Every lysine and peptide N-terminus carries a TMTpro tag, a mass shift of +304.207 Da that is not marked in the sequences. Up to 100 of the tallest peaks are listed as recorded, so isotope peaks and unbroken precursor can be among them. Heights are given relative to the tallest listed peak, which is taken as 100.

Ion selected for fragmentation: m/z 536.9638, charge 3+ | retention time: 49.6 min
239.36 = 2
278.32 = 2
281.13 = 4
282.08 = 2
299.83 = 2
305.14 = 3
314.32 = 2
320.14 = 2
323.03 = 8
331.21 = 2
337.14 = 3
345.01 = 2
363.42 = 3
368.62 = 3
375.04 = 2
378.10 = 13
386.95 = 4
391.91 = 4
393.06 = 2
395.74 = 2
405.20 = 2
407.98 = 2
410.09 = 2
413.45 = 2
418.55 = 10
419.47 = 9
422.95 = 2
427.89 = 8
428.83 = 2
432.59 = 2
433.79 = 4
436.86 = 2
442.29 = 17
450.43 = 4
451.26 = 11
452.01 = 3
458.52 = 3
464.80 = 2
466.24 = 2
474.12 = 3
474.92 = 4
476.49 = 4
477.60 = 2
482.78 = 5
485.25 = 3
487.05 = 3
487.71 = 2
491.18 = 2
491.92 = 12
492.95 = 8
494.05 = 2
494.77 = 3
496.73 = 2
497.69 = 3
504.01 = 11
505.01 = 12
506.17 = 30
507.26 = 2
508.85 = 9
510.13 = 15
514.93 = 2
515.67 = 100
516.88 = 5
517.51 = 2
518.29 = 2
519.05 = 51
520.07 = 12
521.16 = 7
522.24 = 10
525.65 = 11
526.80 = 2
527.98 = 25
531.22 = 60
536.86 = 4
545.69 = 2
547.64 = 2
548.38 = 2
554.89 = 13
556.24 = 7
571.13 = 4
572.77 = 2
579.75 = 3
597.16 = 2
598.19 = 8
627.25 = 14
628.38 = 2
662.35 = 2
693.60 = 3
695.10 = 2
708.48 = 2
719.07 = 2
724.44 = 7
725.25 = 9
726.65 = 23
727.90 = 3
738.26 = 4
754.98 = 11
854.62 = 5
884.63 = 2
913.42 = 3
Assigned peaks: 451.26 (y1 +K), 598.19 (y2 +M[+15.9949]), 427.89 (y4(2+) +QQ), 491.92 (y5(2+) +Q), 556.24 (b2 +NH), 627.25 (b3 +A), 378.10 (b4(2+) +Q), 442.29 (b5(2+) +Q), 506.17 (b6(2+) +Q), 531.22 (precursor-H2O(3+)), 628.38 (b3 isotope)
Best hit: NHAQQQM[+15.9949]K - 0.99
Mods: oxidation on M7 | Chemical formula: C55[13C]14H115N17[15N]4O20S | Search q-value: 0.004 | Observed mass: 1607.870 Da | Specificity: one end was not made by the enzyme | Stretches of unproven order: N1-H2

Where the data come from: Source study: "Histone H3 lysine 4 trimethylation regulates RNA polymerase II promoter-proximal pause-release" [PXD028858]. Origin (species): Mus musculus. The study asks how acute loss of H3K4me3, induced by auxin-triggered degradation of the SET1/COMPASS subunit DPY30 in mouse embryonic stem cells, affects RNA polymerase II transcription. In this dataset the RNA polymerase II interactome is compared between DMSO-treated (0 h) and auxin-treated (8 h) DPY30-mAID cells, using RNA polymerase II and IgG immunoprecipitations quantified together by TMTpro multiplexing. Experimental condition: strain: E14 embryonic stem cells, DPY30-mAID; material: cells; extract: immunoprecipitate; mixed conditions: vehicle (DMSO) 0 h and auxin 8 h; anti-RNA polymerase II and IgG control pull-downs. Enzyme: trypsin. These are CID spectra acquired on Orbitrap Fusion Lumos. Fragments were measured at unit resolution, so match them within 0.5 m/z.